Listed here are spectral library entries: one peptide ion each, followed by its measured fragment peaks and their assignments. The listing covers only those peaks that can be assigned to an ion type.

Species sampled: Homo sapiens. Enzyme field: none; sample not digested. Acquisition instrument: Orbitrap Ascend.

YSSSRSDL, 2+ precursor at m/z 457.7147
132.102	28	y(1)
136.076	732	immonium Y
223.108	272	a(2)
233.092	21	b(2)-H2O
247.129	11	y(2)
251.102	80	b(2)
331.173	17	internal-SSR
392.164	26	b(7)²⁺
446.198	11	internal-SRSD
490.262	13	y(4)
577.295	71	y(5)
581.268	12	b(5)
646.315	22	y(6)-H2O
664.326	874	y(6)
733.347	66	y(7)-H2O
751.358	999	y(7)
766.302	17	b(7)-NH3
783.329	46	b(7)
How sure: near certain

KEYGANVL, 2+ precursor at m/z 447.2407
132.102	267	y(1)
136.076	266	immonium Y
231.171	86	y(2)
240.134	85	b(2)-H2O
243.110	39	internal-GAN
258.145	54	b(2)
292.130	50	internal-YGA
403.198	38	b(3)-H2O
406.173	76	internal-YGAN
421.208	41	b(3)
460.221	39	b(4)-H2O
478.230	122	b(4)
531.258	43	b(5)-H2O
549.267	328	b(5)
645.301	44	b(6)-H2O
646.284	553	b(6)-NH3
663.310	999	b(6)
734.382	112	a(7)
744.371	85	b(7)-H2O
745.355	182	b(7)-NH3
762.373	435	b(7)
How sure: near certain

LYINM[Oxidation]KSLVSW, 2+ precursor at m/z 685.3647
136.076	505	immonium Y
159.092	119	immonium W
205.098	285	y(1)
249.160	663	a(2)
277.154	361	b(2)
292.129	999	y(2)
538.237	83	internal-YINM[Oxidation]
779.411	95	b(6)
802.448	155	y(7)-CH4SO
866.450	148	b(7)
979.527	153	b(8)
980.484	205	y(8)
1078.604	397	b(9)
1093.575	254	y(9)
1165.637	144	b(10)
How sure: near certain